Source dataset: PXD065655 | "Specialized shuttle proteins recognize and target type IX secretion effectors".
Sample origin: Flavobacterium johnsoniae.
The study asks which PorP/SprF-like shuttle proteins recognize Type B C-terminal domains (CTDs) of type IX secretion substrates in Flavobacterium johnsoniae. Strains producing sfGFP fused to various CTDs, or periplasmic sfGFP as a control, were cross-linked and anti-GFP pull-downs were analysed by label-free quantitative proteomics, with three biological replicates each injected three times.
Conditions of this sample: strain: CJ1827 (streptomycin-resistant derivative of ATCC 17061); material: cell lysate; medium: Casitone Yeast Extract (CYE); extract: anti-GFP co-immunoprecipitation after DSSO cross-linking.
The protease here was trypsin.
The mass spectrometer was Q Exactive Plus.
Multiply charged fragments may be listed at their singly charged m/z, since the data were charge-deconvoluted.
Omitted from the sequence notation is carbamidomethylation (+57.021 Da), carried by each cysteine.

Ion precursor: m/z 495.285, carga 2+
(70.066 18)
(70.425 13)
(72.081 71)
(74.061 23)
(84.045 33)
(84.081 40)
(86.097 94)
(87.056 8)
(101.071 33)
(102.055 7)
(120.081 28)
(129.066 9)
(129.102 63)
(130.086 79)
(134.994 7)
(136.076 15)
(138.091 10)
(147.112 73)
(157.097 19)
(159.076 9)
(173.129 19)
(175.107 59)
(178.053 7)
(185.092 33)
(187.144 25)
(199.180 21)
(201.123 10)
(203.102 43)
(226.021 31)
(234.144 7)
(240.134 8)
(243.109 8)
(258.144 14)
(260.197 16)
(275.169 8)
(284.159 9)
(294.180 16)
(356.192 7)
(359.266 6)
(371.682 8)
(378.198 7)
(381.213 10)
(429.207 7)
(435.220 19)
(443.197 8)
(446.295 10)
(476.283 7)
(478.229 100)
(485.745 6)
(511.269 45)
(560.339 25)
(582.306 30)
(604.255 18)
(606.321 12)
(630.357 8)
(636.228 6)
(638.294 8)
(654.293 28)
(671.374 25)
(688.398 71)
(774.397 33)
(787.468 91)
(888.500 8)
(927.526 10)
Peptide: TTVQNSVLK
Confidence in the match: 99%
Competing matches: -
Elemental formula: C42H76N12O15; Monoisotopic mass: 988.5553 Da; Share of listed intensity explained: 59%; Cleavages seen: 7 of 8; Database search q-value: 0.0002; Organism: Flavobacterium johnsoniae; Measured neutral mass: 988.555 Da
Interpreted peaks:
147.112  y1
260.197  y2
359.266  y3
446.295  y4
560.339  y5
688.398  y6
787.468  y7
203.102  b2
129.102  y1-H2O
130.086  y1-NH3
671.374  y6-NH3
185.092  b2-H2O
284.159  b3-H2O
74.061  a1
175.107  a2
173.129  internal TV-CO
201.123  internal TV
243.109  internal QN
429.207  internal VQNS
72.081  imm(V)
84.045  imm(Q-NH3)
84.081  imm(K-NH3)
86.097  imm(L/I)
87.056  imm(N)
101.071  imm(Q)